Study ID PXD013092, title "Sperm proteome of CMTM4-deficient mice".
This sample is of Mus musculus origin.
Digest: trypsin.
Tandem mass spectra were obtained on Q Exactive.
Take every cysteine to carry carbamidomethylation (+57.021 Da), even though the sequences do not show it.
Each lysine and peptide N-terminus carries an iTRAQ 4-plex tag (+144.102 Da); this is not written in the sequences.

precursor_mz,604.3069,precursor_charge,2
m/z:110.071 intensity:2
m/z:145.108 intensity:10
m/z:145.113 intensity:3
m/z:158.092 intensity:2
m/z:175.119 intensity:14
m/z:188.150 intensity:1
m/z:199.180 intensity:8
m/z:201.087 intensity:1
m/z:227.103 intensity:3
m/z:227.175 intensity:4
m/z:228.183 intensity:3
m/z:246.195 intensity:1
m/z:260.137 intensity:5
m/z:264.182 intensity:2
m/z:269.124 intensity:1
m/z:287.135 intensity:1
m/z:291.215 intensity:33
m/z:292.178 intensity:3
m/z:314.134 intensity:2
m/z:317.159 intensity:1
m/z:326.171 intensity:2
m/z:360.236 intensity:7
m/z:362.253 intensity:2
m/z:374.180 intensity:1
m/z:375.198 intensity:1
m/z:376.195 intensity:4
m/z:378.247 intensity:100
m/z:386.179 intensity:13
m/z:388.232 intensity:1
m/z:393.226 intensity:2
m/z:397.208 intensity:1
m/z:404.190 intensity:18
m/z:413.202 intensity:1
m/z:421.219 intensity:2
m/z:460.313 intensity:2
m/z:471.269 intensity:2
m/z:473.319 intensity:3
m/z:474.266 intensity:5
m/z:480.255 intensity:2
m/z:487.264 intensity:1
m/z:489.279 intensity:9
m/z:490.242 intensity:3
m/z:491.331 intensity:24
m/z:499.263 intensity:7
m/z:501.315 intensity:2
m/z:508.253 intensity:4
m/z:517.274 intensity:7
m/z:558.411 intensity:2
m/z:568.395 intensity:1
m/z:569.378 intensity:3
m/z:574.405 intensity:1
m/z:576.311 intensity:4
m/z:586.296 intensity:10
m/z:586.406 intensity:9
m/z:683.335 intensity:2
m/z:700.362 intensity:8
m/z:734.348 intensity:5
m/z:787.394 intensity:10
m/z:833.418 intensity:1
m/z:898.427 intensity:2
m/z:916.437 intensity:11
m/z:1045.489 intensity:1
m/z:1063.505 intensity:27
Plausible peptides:
#1 FESPEVAER (0.99)
Modified residues: only the fixed ones
Calculated mass: 1206.6003 Da
Share of listed intensity explained: 21%
Bonds covered: 6 of 8
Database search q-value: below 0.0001
Source protein: Heterogeneous nuclear ribonucleoprotein M (Hnrnpm, Q9D0E1)
Labelled peaks: 145.11 intact tag, 158.09 y1-NH3+, 175.12 y1+, 264.18 a1+, 287.14 y2-NH3+, 292.18 b1+, 375.20 y3+, 393.23 a2+, 421.22 b2+, 474.27 y4+, 480.26 a3+, 490.24 b3-H2O+, 508.25 b3+, 683.34 y6-NH3+, 700.36 y6+, 734.35 b5+, 787.39 y7+, 833.42 b6+, 898.43 y8-H2O+, 916.44 y8+